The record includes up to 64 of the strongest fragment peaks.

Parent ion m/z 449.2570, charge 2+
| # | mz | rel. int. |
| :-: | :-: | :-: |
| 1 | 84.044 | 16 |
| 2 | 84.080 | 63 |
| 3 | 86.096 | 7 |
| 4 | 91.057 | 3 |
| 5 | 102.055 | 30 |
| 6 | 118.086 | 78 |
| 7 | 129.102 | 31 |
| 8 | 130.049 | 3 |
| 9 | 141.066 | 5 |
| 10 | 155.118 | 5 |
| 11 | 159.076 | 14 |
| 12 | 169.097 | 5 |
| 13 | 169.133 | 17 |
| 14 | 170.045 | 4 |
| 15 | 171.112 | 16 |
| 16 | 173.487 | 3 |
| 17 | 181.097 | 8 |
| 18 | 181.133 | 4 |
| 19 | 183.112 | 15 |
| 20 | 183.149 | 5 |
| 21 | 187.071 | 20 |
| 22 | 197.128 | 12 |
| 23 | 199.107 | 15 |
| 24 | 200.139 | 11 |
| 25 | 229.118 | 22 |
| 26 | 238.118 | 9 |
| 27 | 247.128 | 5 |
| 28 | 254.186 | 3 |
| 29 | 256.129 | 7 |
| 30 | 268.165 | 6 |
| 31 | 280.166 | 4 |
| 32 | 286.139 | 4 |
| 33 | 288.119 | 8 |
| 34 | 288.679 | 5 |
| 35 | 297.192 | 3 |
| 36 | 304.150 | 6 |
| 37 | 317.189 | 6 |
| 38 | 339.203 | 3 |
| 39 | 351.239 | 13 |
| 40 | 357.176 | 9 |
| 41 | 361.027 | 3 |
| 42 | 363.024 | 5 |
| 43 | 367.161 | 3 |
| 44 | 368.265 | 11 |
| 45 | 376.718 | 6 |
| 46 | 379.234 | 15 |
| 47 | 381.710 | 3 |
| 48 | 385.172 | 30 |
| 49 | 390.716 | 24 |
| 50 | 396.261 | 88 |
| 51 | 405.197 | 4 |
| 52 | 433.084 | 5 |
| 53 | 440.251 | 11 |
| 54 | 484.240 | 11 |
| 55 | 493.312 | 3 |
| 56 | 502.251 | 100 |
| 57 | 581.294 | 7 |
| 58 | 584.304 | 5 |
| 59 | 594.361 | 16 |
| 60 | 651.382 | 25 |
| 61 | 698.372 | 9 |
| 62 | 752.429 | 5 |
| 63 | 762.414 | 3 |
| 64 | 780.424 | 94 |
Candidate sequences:
1) KAPVPTGEV, probability 99%
Molecular formula: C40H68N10O13
Mass error: +3.0 ppm
Explained intensity: 88%
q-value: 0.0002
Neutral mass: 896.499 Da
Residues whose order the peaks leave open: K1-A2
Peak identities: 84.044 imm E-H2O | 84.080 imm K-NH3 | 102.055 imm E | 118.086 y_1 | 141.066 internal-TG-H2O | 159.076 internal-TG | 169.097 internal-AP | 169.133 internal-PV-CO | 171.112 internal-PT-CO | 181.097 internal-PT-H2O | 183.112 b_2-NH3 | 187.071 internal-GE | 197.128 internal-PV | 199.107 internal-PT | 200.139 b_2 | 229.118 y_2-H2O | 238.118 internal-PTG-H2O | 247.128 y_2 | 256.129 internal-PTG | 268.165 internal-APV | 280.166 b_3-NH3 | 286.139 y_3-H2O | 288.119 internal-TGE | 288.679 b_6-H2O^2 | 297.192 b_3 | 304.150 y_3 | 317.189 b_7-H2O^2 | 368.265 a_4 | 379.234 b_4-NH3 | 381.710 b_8-H2O^2 | 385.172 internal-PTGE | 390.716 b_8^2 | 396.261 b_4 | 405.197 y_4 | 440.251 precursor-H2O^2 | 484.240 y_5-H2O | 493.312 b_5 | 502.251 y_5 | 581.294 internal-PVPTGE | 594.361 b_6 | 651.382 b_7 | 698.372 y_7 | 752.429 a_8 | 762.414 b_8-H2O | 780.424 b_8

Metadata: Sample: Homo sapiens. Conditions of this sample: run type: fraction series; strain: SK-N-MC expressing HLA-A*02:01; material: cells; health: Ewing sarcoma; treatment: interferon gamma; dose: 100 IU/mL; time: 24 h; extract: HLA class I peptides (bb7.2 immunoprecipitation); fraction: 1. Sample preparation did not include digestion with a protease. Mass spectrometer: Orbitrap Fusion. Fragmentation method: HCD.